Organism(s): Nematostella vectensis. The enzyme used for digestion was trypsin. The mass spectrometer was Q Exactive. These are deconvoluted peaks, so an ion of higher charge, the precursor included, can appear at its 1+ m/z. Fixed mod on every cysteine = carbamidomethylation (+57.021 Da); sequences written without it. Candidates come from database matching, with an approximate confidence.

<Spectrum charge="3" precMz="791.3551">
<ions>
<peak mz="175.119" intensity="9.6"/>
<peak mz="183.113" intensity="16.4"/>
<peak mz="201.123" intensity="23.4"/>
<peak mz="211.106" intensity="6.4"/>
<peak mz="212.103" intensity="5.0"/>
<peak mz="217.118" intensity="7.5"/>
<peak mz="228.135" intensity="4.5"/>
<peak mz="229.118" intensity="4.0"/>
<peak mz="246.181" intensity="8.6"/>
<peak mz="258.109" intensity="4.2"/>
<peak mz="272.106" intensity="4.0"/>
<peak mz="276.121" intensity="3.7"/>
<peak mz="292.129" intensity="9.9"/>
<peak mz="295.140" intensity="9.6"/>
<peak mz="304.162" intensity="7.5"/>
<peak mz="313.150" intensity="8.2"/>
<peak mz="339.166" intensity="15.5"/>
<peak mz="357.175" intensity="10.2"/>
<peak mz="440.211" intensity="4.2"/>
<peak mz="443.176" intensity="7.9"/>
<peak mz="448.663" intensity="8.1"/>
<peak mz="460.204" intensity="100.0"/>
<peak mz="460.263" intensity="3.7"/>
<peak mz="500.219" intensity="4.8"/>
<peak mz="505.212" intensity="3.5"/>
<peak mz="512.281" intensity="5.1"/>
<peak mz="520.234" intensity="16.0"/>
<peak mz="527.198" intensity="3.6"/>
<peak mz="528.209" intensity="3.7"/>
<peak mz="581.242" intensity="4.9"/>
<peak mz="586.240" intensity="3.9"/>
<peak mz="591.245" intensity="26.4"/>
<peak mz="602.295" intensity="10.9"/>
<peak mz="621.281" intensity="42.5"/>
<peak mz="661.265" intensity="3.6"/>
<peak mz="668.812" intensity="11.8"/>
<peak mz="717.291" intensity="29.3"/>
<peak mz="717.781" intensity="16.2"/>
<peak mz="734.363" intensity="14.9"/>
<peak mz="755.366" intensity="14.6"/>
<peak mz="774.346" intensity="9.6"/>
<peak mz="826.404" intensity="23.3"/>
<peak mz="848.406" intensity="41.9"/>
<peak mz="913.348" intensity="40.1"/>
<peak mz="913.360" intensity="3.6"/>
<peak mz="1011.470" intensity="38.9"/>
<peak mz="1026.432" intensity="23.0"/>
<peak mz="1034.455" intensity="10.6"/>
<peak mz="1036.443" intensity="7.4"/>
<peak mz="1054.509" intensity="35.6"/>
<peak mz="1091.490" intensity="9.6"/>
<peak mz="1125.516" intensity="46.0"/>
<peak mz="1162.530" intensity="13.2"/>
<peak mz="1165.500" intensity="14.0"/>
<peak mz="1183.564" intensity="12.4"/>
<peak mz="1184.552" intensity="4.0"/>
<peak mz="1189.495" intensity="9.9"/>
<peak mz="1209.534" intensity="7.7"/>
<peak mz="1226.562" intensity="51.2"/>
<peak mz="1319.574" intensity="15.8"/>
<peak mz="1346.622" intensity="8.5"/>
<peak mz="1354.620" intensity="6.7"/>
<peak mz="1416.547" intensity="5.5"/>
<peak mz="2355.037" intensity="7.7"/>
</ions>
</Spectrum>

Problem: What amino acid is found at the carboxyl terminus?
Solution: Lysine, i.e. K.

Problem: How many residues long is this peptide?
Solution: The peptide is 19 residues long.

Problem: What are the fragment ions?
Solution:
y2 +VK: 246.18
y4 +HE: 512.28
y6 +NE: 755.37
y7 +A: 826.40
y9 +DI: 1054.51
y10 +E: 1183.56
y11 +Y: 1346.62
b5: 661.27
b7 +HD: 913.35
b8 +L: 1026.43
b9 +Y: 1189.50
b11++ +ED: 717.29
b2-NH3: 272.11
b7-NH3++: 448.66
b8-NH3++: 505.21
b9-H2O++: 586.24
b11-NH3: 1416.55

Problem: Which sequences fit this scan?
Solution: CKQEDHDLYEDIANEHEVK
P(correct): 99%

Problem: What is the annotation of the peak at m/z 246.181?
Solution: The ion y2 accounts for m/z 246.181: the last 2 residues (VK), charge 1+.

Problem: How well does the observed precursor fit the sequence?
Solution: Theoretical m/z 791.3535; mass error +2.0 ppm.